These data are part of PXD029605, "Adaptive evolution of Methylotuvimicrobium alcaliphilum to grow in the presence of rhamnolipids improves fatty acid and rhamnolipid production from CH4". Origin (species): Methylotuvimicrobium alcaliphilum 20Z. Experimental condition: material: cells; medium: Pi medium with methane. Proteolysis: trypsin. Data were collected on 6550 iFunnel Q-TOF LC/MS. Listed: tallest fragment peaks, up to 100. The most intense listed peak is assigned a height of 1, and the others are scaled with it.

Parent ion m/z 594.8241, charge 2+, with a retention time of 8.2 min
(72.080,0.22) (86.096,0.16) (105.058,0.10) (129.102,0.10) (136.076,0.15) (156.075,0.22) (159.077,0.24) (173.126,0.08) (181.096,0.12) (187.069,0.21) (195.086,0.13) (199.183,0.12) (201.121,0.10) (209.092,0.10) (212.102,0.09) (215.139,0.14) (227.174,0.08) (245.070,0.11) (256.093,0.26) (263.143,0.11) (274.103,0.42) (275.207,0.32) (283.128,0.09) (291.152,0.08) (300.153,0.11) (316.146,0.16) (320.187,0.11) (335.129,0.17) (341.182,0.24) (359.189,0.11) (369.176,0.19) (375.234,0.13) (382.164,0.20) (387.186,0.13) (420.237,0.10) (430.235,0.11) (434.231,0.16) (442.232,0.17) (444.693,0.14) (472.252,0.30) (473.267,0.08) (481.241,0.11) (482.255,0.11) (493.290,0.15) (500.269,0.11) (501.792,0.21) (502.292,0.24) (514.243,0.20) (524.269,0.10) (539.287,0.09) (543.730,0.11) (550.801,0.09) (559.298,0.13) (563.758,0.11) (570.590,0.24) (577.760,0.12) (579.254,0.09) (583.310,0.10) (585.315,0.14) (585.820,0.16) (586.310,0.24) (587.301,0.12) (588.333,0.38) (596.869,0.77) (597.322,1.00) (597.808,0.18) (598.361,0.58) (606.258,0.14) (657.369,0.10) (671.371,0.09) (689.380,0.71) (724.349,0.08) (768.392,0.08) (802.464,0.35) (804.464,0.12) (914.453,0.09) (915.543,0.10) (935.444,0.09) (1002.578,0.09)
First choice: ADSLITPTDKK (confidence 99%)
Modified residues: none
Monoisotopic mass: 1187.6398 Da
Matched intensity: 38%
Bonds covered: 6 of 10
Matched peaks: 275.207 -> y2, 588.333 -> y5, 689.380 -> y6, 802.464 -> y7, 915.543 -> y8, 1002.578 -> y9, 501.792 -> y9^2+, 187.069 -> b2, 274.103 -> b3, 387.186 -> b4, 500.269 -> b5, 129.102 -> y1-18, 473.267 -> y4-18, 671.371 -> y6-18, 256.093 -> b3-18, 369.176 -> b4-18, 482.255 -> b5-18, 583.310 -> b6-18, 159.077 -> a2, 359.189 -> a4, 585.820 -> parent-18^2+, 586.310 -> parent-17^2+, 300.153 -> int. TPT, 316.146 -> int. DSL, 86.096 -> immonium L/I, 502.292 -> y9^2+ isotope